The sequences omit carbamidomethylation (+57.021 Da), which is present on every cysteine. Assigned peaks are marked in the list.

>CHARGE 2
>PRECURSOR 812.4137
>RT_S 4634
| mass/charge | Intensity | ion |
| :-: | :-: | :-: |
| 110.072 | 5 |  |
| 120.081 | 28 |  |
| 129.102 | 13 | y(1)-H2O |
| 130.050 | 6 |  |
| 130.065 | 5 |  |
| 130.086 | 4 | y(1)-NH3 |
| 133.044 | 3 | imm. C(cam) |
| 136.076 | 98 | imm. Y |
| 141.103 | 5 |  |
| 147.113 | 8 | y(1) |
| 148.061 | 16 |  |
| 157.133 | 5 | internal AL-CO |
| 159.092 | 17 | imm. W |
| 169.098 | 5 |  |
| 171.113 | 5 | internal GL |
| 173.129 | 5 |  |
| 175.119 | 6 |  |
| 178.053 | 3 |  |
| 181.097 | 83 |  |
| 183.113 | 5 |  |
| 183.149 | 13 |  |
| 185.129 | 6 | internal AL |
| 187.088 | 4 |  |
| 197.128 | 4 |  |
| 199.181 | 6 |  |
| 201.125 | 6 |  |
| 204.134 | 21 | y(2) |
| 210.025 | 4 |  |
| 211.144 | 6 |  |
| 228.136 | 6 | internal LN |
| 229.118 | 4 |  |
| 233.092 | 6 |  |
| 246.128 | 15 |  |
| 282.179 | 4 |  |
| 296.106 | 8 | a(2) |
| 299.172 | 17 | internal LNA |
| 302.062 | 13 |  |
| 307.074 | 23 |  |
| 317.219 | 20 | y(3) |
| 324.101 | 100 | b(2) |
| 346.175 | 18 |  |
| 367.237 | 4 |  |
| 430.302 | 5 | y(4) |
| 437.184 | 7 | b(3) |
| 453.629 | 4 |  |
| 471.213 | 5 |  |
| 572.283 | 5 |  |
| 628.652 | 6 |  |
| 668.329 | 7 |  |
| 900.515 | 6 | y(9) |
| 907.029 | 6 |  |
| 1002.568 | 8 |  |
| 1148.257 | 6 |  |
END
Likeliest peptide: YCIWTDGLNALLGK
Certainty: 0.99
Other possibilities: none found
PTMs: only the fixed ones | Elemental formula: C74H114N18O21S | Mass error: +0.1 ppm | Bond coverage: 7 of 13 | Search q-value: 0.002 | Protein match: Engulfment and cell motility protein 1 (Elmo1, Q8BPU7) | Protein's organism: Mus musculus | Neutral mass: 1622.813 Da | Termini: one end was not made by the enzyme

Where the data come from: Sample organism: Mus musculus. Proteins were proteolysed with trypsin. Data were collected on Q Exactive HF.